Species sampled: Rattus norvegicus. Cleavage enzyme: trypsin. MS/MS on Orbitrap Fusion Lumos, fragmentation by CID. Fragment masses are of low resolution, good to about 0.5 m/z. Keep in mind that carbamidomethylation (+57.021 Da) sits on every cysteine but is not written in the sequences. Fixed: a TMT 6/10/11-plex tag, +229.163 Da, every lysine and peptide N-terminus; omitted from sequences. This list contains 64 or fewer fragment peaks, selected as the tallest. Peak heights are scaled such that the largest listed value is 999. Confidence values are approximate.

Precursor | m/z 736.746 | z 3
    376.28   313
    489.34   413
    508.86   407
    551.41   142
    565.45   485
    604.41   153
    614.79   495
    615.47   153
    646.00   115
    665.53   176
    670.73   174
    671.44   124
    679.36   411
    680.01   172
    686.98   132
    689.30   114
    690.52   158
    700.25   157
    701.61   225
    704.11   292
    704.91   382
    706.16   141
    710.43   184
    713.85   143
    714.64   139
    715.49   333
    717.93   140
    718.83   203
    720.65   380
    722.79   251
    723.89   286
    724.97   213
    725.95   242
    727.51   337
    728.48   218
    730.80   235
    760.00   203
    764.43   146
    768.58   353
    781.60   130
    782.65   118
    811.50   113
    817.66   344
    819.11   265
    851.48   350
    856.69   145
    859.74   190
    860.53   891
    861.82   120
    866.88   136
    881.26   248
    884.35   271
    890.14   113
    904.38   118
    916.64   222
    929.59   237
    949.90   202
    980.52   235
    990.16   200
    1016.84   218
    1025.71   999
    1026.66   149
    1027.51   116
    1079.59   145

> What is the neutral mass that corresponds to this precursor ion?
M = (m/z − 1.00728) × 3 = 2207.216 Da.

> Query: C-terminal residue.
K = lysine.

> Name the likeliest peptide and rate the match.
NWKEIVESCDLK
P(correct): 99%
Other candidates: none

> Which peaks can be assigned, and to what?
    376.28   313 y1
    489.34   413 y2
    508.86   407 b4++
    551.41   142 ?
    565.45   485 b5++
    604.41   153 y3
    614.79   495 b6++
    615.47   153 ?
    646.00   115 ?
    665.53   176 ?
    670.73   174 ?
    671.44   124 ?
    679.36   411 b7++
    680.01   172 ?
    686.98   132 ?
    689.30   114 ?
    690.52   158 ?
    700.25   157 ?
    701.61   225 ?
    704.11   292 ?
    704.91   382 ?
    706.16   141 ?
    710.43   184 ?
    713.85   143 ?
    714.64   139 ?
    715.49   333 ?
    717.93   140 ?
    718.83   203 ?
    720.65   380 ?
    722.79   251 ?
    723.89   286 ?
    724.97   213 ?
    725.95   242 ?
    727.51   337 ?
    728.48   218 ?
    730.80   235 ?
    760.00   203 ?
    764.43   146 y4
    768.58   353 ?
    781.60   130 ?
    782.65   118 ?
    811.50   113 ?
    817.66   344 ?
    819.11   265 ?
    851.48   350 y5
    856.69   145 ?
    859.74   190 ?
    860.53   891 b10++
    861.82   120 ?
    866.88   136 ?
    881.26   248 ?
    884.35   271 ?
    890.14   113 ?
    904.38   118 ?
    916.64   222 ?
    929.59   237 ?
    949.90   202 ?
    980.52   235 y6
    990.16   200 ?
    1016.84   218 ?
    1025.71   999 ?
    1026.66   149 ?
    1027.51   116 ?
    1079.59   145 y7

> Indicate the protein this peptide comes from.
Protein transport protein Sec31A (Sec31a, Q9Z2Q1), residues 636 to 647.

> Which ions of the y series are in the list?
y1, y2, y3, y4, y5, y6 and y7.

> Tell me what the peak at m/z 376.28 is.
Ion: y1. m/z: 376.28. Corresponds to the last residue (K), charge 1+.

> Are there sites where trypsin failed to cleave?
Cleavage was missed after K3, for a total of 1.